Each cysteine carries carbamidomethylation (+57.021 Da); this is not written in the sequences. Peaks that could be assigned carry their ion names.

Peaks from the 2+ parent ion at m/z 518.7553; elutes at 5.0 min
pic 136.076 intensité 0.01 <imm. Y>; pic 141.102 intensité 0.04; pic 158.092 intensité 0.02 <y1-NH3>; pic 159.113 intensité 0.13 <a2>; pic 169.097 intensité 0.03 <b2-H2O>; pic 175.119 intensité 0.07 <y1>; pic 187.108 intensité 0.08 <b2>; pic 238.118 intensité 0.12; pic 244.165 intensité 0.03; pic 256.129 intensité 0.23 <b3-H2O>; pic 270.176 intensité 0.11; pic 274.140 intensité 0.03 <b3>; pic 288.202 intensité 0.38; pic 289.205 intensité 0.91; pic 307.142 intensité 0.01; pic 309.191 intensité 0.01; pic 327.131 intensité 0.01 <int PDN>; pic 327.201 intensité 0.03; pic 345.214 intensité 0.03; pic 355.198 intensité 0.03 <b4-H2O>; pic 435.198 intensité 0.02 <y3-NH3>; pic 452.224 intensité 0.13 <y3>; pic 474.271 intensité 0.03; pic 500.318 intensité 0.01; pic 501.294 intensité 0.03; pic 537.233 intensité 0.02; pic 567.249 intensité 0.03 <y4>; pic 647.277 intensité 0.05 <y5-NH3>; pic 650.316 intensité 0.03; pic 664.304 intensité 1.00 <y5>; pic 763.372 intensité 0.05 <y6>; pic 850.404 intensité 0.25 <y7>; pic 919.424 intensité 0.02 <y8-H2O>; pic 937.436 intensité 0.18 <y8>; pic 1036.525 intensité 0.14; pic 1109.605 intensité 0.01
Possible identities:
1. VSSVPDNYR [99%]
Modifications: none
Monoisotopic mass: 1035.4985 Da
Precursor error: -2.4 ppm
Share of listed intensity explained: 55%
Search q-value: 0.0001
Measured neutral mass: 1035.496 Da
Order not shown by the fragments: N7-Y8

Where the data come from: Sample details: material: cells. The peptides result from digestion with trypsin. The data come from Orbitrap Fusion Lumos.